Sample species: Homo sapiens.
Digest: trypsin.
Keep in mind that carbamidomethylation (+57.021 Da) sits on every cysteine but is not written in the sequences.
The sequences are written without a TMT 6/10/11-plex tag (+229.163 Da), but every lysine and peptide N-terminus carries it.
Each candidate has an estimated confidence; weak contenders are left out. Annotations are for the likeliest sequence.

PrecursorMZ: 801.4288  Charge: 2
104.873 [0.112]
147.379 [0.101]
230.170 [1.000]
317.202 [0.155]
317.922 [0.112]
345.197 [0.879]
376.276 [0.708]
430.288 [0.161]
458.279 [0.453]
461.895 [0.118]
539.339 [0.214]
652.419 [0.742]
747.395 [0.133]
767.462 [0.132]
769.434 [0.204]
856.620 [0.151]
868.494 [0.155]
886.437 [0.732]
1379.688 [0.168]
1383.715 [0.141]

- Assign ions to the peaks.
  230.170 [whole tag] | 317.202 [a1] | 345.197 [b1] | 376.276 [y1] | 430.288 [a2] | 458.279 [b2] | 539.339 [y2] | 652.419 [y3] | 767.462 [y4] | 769.434 [parent-CH4SO++] | 868.494 [y5] | 886.437 [b6-CH4SO]

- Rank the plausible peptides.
  DLM(ox)ETDLYK
Certainty: confident